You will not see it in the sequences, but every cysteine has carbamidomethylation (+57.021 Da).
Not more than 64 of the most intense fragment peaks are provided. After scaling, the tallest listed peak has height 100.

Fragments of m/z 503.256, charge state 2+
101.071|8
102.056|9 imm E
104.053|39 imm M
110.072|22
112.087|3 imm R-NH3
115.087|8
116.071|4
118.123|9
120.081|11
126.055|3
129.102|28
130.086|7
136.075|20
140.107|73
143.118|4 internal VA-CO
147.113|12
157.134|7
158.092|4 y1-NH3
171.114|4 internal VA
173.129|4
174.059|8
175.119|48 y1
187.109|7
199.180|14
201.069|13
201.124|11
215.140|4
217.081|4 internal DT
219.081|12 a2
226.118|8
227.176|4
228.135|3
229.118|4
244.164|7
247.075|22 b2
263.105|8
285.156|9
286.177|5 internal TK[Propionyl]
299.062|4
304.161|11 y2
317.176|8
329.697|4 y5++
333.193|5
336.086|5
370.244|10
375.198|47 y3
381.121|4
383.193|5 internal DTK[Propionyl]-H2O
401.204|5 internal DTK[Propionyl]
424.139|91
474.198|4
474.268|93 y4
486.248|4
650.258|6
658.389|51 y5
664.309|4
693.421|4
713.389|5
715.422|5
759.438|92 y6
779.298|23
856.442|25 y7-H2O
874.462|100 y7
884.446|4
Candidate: MDTK[Propionyl]VAER, probability 0.90
Modifications: propionylation on K4
Formula: C41H72N12O15S
Calculated mass: 1004.4961 Da
Bond coverage: 7 of 7
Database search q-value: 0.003
Protein: Eisosome protein 1 (EIS1, Q05050)
Residues: 479-486
Organism: Saccharomyces cerevisiae
Precursor neutral mass: 1004.497 Da

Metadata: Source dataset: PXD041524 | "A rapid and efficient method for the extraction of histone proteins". Origin (species): Saccharomyces cerevisiae. Digestion was done with trypsin. Spectrometer: Q Exactive HF.